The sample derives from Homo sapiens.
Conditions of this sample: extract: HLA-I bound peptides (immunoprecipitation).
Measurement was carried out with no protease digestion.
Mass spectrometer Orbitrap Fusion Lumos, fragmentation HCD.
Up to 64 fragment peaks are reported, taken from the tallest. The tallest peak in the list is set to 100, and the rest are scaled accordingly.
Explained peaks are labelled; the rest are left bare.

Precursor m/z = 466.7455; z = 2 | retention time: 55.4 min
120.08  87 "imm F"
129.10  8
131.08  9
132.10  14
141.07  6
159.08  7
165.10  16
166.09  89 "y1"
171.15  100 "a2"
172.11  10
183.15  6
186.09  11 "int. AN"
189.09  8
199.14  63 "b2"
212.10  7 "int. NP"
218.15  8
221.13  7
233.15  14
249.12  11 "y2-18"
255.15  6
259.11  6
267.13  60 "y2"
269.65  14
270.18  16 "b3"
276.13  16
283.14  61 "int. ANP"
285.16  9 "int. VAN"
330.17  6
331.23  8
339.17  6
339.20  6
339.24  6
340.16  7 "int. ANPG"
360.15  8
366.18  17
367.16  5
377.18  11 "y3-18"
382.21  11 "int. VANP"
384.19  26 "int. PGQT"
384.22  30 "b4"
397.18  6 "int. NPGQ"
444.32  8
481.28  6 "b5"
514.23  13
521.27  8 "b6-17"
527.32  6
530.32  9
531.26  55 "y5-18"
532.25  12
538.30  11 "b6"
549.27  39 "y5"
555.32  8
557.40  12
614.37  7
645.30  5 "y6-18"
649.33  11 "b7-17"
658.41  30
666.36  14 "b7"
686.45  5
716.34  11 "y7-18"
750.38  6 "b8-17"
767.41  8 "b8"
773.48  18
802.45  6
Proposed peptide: VVANPGQTF
ID confidence: near certain
Modifications: none
Theoretical neutral mass: 931.4763 Da
Intensity explained: 69%
Source protein: Hyaluronidase-1 (HYAL1, Q12794)
Position in protein: 58-66
Organism: Homo sapiens
Order not fixed by the main ion series: none